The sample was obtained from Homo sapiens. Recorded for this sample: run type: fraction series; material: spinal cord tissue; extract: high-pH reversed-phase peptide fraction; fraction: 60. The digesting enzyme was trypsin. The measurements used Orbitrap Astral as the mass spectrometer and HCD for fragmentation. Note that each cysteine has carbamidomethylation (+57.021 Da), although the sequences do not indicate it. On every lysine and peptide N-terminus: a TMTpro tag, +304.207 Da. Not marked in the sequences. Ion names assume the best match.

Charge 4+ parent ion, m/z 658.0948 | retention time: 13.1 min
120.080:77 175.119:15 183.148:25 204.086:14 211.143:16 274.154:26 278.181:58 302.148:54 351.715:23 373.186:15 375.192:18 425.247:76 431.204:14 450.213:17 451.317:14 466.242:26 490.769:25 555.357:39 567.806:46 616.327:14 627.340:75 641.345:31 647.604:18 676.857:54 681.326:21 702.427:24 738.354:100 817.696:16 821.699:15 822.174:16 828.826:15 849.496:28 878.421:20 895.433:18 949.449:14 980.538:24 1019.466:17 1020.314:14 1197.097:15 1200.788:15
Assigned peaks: y1 175.119, y3 466.242, y5 681.326, y6 738.354, y7 895.433, b2 555.357, b2 2+ 278.181, b3 702.427, b3 2+ 351.715, b4 849.496, b4 2+ 425.247, b5 980.538, b5 2+ 490.769, b7 2+ 567.806, b8 2+ 641.345, b9 2+ 676.857, y7-NH3 878.421, y8-NH3 949.449, int(PL-CO) 183.148, int(PL) 211.143, int(PGF) 302.148, int(PGFA) 373.186, imm. F 120.080
Top candidate: LHFFMPGFAPLTAR(cit)GSQQYR
Conf.: 0.90
Other candidates: none
Molecular formula: C116[13C]7H182N30[15N]2O30S
Precursor error: -3.6 ppm
Intensity explained: 71%
Bond coverage: 12 of 19
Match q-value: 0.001
Protein: Tubulin beta-3 chain (TUBB3, Q13509)
Species: Homo sapiens
Order taken from the database: L1-H2, P6-G7, P10-A13, S16-Q17, Q18-Y19